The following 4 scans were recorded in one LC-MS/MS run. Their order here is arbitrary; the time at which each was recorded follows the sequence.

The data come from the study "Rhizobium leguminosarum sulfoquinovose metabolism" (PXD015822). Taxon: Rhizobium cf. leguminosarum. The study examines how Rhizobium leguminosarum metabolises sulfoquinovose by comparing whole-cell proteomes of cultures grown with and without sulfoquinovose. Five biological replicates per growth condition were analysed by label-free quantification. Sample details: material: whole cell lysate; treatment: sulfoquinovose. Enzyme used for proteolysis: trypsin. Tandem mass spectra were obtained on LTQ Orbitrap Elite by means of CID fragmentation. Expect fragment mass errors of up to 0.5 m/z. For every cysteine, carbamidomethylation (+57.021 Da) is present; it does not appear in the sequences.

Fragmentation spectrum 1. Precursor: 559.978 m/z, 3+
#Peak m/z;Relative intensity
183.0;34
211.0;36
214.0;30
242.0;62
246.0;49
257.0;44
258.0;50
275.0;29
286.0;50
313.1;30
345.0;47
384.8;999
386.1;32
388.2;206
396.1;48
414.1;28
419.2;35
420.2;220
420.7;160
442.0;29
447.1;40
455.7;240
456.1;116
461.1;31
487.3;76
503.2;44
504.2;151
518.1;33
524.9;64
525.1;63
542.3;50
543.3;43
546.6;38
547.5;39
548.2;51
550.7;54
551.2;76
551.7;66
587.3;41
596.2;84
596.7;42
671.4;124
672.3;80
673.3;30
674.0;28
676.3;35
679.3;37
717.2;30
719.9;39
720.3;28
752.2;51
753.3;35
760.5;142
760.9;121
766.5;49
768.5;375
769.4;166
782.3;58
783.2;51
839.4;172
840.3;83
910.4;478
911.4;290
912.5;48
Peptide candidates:
#1 SAYKPYEAPIAAAVVK (very strong, 99%)
Annotation:
384.8 y8++
910.4 b8
768.5 y8
911.4 b8 iso1
455.7 b8++
420.2 y9++ or b7++
839.4 b7
769.4 y8 iso1
504.2 b9++
760.5 y14++
671.4 y7
596.2 b11++
840.3 b7 iso1
487.3 y5
766.5 b15++
RT: 50.1 min

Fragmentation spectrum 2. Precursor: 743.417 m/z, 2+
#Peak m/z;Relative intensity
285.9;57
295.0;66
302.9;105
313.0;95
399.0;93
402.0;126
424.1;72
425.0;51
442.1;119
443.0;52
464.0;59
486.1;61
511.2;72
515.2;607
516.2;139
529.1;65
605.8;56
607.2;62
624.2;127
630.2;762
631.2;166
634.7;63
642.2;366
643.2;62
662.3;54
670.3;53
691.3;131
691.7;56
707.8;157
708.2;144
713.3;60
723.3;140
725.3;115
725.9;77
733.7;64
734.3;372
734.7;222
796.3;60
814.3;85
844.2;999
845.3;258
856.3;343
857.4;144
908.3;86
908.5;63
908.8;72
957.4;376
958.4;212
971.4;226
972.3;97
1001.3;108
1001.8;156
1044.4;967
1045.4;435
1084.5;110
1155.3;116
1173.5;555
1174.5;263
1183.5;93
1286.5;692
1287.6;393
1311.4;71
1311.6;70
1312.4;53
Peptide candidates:
#1 AKLESLVDDLVQR (very strong, 99%)
Annotation:
844.2 y7
1044.4 y9
630.2 y5
1286.5 y11
515.2 y4
1173.5 y10
1045.4 y9 iso1
1287.6 y11 iso1
957.4 y8
734.3 precursor-H2O++
642.2 b6
856.3 b8
1174.5 y10 iso1
845.3 y7 iso1
971.4 b9
958.4 y8 iso1
631.2 y5 iso1
707.8 y12++
857.4 b8 iso1
723.3 b7-H2O
516.2 y4 iso1
624.2 b6-H2O
402.0 y3
442.1 b4
1084.5 b10
302.9 y2
972.3 b9 iso1
313.0 b3
1183.5 b11
424.1 b4-H2O
511.2 b5-H2O
1311.6 b12
295.0 b3-H2O
529.1 b5
634.7 y11-H2O++
643.2 b6 iso1
486.1 b9++
713.3 a7
285.9 y2-NH3
RT: 71.8 min

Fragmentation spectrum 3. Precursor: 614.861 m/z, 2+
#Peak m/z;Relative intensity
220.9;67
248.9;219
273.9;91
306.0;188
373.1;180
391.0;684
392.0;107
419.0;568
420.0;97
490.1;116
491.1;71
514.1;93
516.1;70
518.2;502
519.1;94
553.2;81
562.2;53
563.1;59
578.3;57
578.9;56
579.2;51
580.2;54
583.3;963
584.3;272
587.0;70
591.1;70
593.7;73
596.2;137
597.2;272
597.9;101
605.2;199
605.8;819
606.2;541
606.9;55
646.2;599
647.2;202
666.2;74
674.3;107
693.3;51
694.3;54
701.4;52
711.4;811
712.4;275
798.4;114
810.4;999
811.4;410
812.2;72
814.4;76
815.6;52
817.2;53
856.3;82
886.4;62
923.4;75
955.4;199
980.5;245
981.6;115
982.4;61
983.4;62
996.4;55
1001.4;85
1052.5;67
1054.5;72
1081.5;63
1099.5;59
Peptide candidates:
#1 [Gln->pyro-Glu]-QHGIVQPIVVR (very strong, 99%)
Annotation:
810.4 y7
583.3 y5
605.8 precursor-H2O++
711.4 y6
646.2 b6
419.0 b4
518.2 b5
811.4 y7 iso1
712.4 y6 iso1
584.3 y5 iso1
980.5 y9
248.9 b2
647.2 b6 iso1
955.4 b9
306.0 b3
373.1 y3
981.6 y9 iso1
420.0 b4 iso1
519.1 b5 iso1
273.9 y2
856.3 b8
923.4 y8
1054.5 b10
220.9 a2
694.3 y6-NH3
693.3 y6-H2O
RT: 51.9 min

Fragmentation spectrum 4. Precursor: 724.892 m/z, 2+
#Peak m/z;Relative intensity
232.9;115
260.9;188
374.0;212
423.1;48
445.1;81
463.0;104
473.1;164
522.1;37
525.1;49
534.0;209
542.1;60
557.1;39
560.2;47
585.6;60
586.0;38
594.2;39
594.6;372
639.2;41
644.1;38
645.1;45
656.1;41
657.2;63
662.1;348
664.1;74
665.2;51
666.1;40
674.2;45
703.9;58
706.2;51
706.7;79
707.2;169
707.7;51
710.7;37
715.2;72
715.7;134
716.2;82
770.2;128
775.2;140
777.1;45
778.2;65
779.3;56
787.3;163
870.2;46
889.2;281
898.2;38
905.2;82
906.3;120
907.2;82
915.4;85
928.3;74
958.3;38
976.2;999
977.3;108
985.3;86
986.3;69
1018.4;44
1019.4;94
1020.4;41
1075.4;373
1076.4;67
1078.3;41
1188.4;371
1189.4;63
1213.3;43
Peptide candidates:
#1 FILVSNIQASDGGK (very strong, 99%)
Annotation:
976.2 y10
1075.4 y11
594.6 y12++
1188.4 y12
662.1 y7
889.2 y9
374.0 b3
534.0 y6
260.9 y3 or b2
473.1 b4
787.3 b7
775.2 y8
715.7 precursor-H2O++
770.2 b7-NH3
232.9 a2
977.3 y10 iso1
463.0 y5
915.4 b8
445.1 a4 or y9++
986.3 b9
1076.4 y11 iso1
657.2 b6-NH3
1189.4 y12 iso1
542.1 b5-H2O
560.2 b5
645.1 y7-NH3
674.2 b6
656.1 b6-H2O
958.3 y10-H2O
644.1 y7-H2O
898.2 b8-NH3
RT: 61.1 min